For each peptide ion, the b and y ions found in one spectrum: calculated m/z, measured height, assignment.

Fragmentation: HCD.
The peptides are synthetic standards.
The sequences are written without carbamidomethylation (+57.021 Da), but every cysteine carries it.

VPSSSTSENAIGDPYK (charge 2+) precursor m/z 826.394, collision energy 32
147.113  180 [y1]
197.128  250 [b2]
284.160  100 [b3]
310.176  140 [y2]
407.229  1000 [y3]
522.256  140 [y4]
579.277  380 [y5]
692.361  210 [y6]
776.860  730 [y15++]
877.441  210 [y8]
960.427  120 [b10]
1006.484  150 [y9]
1093.516  380 [y10]
1194.564  250 [y11]
1245.559  210 [b13]
1281.596  210 [y12]
1368.628  270 [y13]
1455.660  490 [y14]

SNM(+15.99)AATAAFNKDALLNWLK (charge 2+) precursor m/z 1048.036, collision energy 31
147.113  389 [y1]
202.082  500 [b2]
260.197  611 [y2]
349.118  1000 [b3]
420.155  778 [b4]
446.276  722 [y3]
491.192  556 [b5]
560.319  1000 [y4]
592.240  222 [b6]
663.277  222 [b7]
673.403  722 [y5]
711.838  56 [b14++]
734.314  167 [b8]
768.380  56 [b15++]
786.487  278 [y6]
802.943  167 [y14++]
825.401  56 [b16++]
838.462  278 [y15++]
857.524  556 [y7]
873.981  167 [y16++]
918.441  56 [b17++]
947.498  167 [y17++]
972.551  500 [y8]
1004.520  56 [y18++]
1100.646  222 [y9]
1214.689  444 [y10]
1309.584  56 [b13]
1361.758  611 [y11]
1422.668  56 [b14]
1432.795  722 [y12]
1503.832  389 [y13]
1604.880  333 [y14]
1675.917  111 [y15]

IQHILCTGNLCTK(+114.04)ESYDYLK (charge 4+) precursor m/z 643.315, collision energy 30
147.113  460 [y1]
242.150  150 [b2]
260.197  270 [y2]
379.209  880 [b3]
383.207  110 [b6++]
423.260  380 [y3]
492.293  880 [b4]
519.263  190 [b9++]
538.287  430 [y4]
575.805  130 [b10++]
580.285  130 [y8++]
605.377  690 [b5]
630.809  220 [y9++]
701.350  370 [y5]
710.824  590 [y10++]
765.408  230 [b6]
767.366  410 [y11++]
788.383  1000 [y6]
824.388  100 [y12++]
852.898  220 [y13++]
866.455  80 [b7]
903.422  350 [y14++]
917.425  1000 [y7]
923.477  90 [b8]
983.438  140 [y15++]
1037.520  220 [b9]
1150.604  100 [b10]
1159.563  270 [y8]
1260.611  280 [y9]
1420.641  170 [y10]

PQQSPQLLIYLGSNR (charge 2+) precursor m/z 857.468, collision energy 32
175.119  40 [y1]
226.119  590 [b2]
289.162  20 [y2]
354.177  240 [b3]
376.194  20 [y3]
433.215  150 [y4]
441.209  190 [b4]
538.262  20 [b5]
546.299  100 [y5]
637.367  50 [y11++]
666.321  30 [b6]
709.363  320 [y6]
779.405  30 [b7]
822.447  250 [y7]
892.489  30 [b8]
935.531  280 [y8]
1005.573  20 [b9]
1048.615  140 [y9]
1176.674  70 [y10]
1273.726  1000 [y11]
1360.758  440 [y12]
1488.817  350 [y13]
1616.875  30 [y14]

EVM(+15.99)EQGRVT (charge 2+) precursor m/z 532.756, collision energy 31
120.066  120 [y1]
219.134  70 [y2]
229.118  120 [b2]
375.235  100 [y3]
376.154  70 [b3]
418.700  180 [y7++]
432.257  880 [y4]
560.315  650 [y5]
689.358  1000 [y6]
836.393  610 [y7]

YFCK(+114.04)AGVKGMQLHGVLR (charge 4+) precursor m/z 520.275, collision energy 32
175.119  220 [y1]
288.203  60 [y2]
291.180  340 [y5++]
311.139  200 [b2]
347.722  40 [y6++]
380.222  40 [y10+++]
387.271  50 [y3]
413.245  50 [y11+++]
444.293  830 [y4]
455.931  100 [y13+++]
471.170  40 [b3]
477.271  60 [y8++]
505.782  250 [y9++]
536.644  230 [y14+++]
569.829  450 [y10++]
581.352  640 [y5]
589.987  1000 [y15+++]
619.364  70 [y11++]
639.010  570 [y16+++]
647.874  520 [y12++]
683.393  770 [y13++]
694.436  240 [y6]
804.462  310 [y14++]
822.494  140 [y7]
884.477  70 [y15++]
940.435  40 [b7]
953.535  40 [y8]
1010.556  260 [y9]
1138.651  30 [y10]

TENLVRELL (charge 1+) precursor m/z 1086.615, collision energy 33
231.098  270 [b2]
345.140  940 [b3]
458.225  720 [b4]
530.330  140 [y4]
557.293  250 [b5]
629.398  140 [y5]
713.394  430 [b6]
742.482  150 [y6]
842.437  420 [b7]
856.525  1000 [y7]
955.521  220 [b8]
985.568  100 [y8]

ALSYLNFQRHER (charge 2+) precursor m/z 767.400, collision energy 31
175.119  1000 [y1]
272.160  250 [b3]
441.220  250 [y3]
1359.680  500 [b11]

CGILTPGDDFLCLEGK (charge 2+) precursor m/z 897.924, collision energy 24
204.134  40 [y2]
218.059  130 [b2]
331.143  660 [b3]
333.177  30 [y3]
444.228  160 [b4]
446.261  30 [y4]
545.275  280 [b5]
606.292  60 [y5]
625.790  90 [y11++]
676.314  40 [y12++]
719.376  20 [y6]
866.444  30 [y7]
981.471  20 [y8]
1153.519  40 [y10]
1250.572  1000 [y11]
1351.620  250 [y12]
1464.704  140 [y13]

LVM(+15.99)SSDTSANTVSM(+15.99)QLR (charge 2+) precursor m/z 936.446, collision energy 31
175.119  317 [y1]
213.160  561 [b2]
288.203  122 [y2]
360.195  634 [b3]
416.262  195 [y3]
563.297  122 [y4]
650.329  1000 [y5]
749.397  293 [y6]
830.369  98 [y15++]
850.445  439 [y7]
964.488  634 [y8]
1035.525  561 [y9]
1122.557  805 [y10]
1223.605  634 [y11]
1338.632  463 [y12]
1425.664  439 [y13]
1512.696  780 [y14]